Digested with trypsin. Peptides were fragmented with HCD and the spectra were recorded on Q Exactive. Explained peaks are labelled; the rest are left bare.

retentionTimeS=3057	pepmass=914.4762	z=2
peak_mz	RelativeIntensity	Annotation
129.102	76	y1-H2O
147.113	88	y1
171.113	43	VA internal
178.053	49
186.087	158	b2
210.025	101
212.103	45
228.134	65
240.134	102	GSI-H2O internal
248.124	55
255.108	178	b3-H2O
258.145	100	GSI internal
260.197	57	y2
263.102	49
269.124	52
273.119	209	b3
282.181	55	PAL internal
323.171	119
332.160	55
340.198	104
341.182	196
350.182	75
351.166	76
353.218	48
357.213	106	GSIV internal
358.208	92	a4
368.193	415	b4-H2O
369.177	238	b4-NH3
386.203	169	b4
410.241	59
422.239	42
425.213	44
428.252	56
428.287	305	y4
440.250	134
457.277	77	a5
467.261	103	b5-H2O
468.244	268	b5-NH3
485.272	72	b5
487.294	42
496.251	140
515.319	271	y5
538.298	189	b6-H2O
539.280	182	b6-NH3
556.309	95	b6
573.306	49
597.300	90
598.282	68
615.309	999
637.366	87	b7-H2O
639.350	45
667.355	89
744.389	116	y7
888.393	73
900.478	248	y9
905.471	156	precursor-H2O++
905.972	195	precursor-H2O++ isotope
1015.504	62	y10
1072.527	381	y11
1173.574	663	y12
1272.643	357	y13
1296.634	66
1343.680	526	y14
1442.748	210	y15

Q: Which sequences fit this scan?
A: QGSIVAVTGDGVNDSPALK
Est. probability: 99%
Also possible: none

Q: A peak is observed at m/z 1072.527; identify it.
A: The ion observed at m/z 1072.527 is y11. It represents the last 11 residues (GDGVNDSPALK), charge 1+.

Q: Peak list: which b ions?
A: b2, b3, b4, b5 and b6.

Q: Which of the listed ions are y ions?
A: y1, y2, y4, y5, y7, y9, y10, y11, y12, y13, y14 and y15.

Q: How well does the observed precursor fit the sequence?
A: The m/z calculates to 914.4760, so the error is +0.2 ppm.